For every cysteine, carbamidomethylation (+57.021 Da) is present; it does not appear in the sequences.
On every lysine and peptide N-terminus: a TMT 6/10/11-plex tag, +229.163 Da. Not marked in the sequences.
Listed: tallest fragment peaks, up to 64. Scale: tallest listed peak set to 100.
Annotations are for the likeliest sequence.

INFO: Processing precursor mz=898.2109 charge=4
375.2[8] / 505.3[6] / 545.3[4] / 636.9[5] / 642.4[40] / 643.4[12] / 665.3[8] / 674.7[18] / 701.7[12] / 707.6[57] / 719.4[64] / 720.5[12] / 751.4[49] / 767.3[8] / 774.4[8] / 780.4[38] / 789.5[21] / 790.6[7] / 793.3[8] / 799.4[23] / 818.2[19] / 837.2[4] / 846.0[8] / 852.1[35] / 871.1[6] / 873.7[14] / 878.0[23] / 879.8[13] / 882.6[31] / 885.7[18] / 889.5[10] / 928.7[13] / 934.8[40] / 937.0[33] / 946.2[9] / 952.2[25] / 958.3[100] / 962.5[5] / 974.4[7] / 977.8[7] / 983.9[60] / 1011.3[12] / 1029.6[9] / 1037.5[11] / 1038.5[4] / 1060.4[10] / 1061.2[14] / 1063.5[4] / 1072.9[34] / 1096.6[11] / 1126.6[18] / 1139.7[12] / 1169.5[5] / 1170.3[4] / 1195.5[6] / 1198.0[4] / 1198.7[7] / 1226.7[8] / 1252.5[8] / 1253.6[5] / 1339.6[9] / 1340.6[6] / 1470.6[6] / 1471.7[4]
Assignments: 375.2 y_3+ +AER, 545.3 y_5+ +GI, 642.4 y_6+ +P, 789.5 y_7+ +F, 1037.5 y_9+ +TM(+15.99), 1195.5 y_11+ +GT, 1252.5 y_12+ +G, 1339.6 y_13+ +S, 1470.6 y_14+ +M, 505.3 b_2+ +CD, 719.4 b_4+ +VD, 974.4 b_6+ +VR, 1011.3 b_13++, 1060.4 b_14++ +V, 707.6 b_14+++, 1126.6 b_15++ +M, 751.4 b_15+++, 1169.5 b_16++ +S, 780.4 b_16+++, 799.4 b_17+++ +G, 1226.7 b_18++ +G, 852.1 b_19+++ +T, 885.7 b_20+++ +T, 934.8 b_21+++ +M(+15.99), 983.9 b_22+++ +F, 1072.9 b_25+++ +PGI, 1096.6 b_26+++ +A, 818.2 b_5+ or b_18+++, 643.4 y_6+ M+1, 720.5 b_4+ M+1, 790.6 y_7+ M+1, 1038.5 y_9+ M+1, 1253.6 y_12+ M+1, 1340.6 y_13+ M+1, 1471.7 y_14+ M+1
Ranking: {"CDVDVRKELYGNIVMSGGTTM(+15.99)FPGIAER": "high"}
PTMs: oxidation on M21
Elemental formula: C149[13C]8H255N39[15N]2O48S3
Monoisotopic mass: 3588.8144 Da
Precursor error: +0.0 ppm
Bonds covered: 16 of 27
Species: Saccharomyces cerevisiae
Measured neutral mass: 3588.814 Da
Order not shown by the fragments: C1-D2, V3-D4, V5-R6, K7-I13, G24-I25, E27-R28

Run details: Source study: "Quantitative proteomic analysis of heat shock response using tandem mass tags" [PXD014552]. Organism of origin: Saccharomyces cerevisiae. Sample details: run type: fraction series; method: TMT 2-plex, multinotch SPS-MS3, Orbitrap Fusion; fraction: super-fraction 7. Low-resolution MS/MS; allow 0.5 m/z on fragment masses.